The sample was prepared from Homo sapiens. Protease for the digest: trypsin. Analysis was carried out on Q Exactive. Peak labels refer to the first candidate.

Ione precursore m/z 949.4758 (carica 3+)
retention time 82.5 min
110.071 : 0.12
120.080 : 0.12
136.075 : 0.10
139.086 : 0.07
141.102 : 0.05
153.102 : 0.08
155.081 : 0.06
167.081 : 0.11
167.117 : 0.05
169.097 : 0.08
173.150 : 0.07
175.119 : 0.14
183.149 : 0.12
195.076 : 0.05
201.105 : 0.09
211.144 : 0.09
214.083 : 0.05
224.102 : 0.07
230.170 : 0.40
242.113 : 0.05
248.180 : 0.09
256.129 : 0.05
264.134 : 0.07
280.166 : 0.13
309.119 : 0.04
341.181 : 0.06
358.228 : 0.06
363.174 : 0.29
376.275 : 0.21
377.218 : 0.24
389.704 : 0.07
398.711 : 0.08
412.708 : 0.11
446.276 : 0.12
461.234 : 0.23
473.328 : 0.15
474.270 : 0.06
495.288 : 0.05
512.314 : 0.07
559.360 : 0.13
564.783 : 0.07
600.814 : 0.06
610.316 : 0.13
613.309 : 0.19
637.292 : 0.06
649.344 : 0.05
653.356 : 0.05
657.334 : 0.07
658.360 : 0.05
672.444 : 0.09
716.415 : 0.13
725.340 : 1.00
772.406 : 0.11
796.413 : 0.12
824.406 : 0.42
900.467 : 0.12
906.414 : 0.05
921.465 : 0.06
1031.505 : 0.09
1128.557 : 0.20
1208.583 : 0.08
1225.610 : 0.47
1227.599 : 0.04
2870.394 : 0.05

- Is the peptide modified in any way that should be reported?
  Yes, modified as follows: a TMT 6/10/11-plex tag on the N-terminus and phosphorylation on S10.

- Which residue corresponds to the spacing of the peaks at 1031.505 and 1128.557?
  Gap: 97.052 | Match: proline (P) | Residue mass: 97.053

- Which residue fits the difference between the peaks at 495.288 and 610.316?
  Gap: 115.028 | Match: aspartate (D) | Residue mass: 115.027

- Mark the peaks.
  175.119 = y1 | 658.360 = y5 | 772.406 = y6 | 900.467 = y7 | 1031.505 = y8 | 1128.557 = y9 | 564.783 = y9++ | 1225.610 = y10 | 613.309 = y10++ | 358.228 = b2 | 495.288 = b3 | 610.316 = b4 | 725.340 = b5 | 363.174 = b5++ | 824.406 = b6 | 412.708 = b6++ | 921.465 = b7 | 461.234 = b7++ | 1208.583 = y10-NH3 | 600.814 = b10-H3PO4++ | 649.344 = b11-H3PO4++ | 796.413 = a6 | 183.149 = internal PL-CO | 211.144 = internal PL | 110.071 = Imm-H | 230.170 = tag ion

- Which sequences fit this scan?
  [TMT6plex]-AGHDDVPPLS[Phospho]PLLPPMQNNQIQR
Match confidence: 99%

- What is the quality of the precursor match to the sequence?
  Using the theoretical m/z of 949.4789, one obtains an error of -3.3 ppm.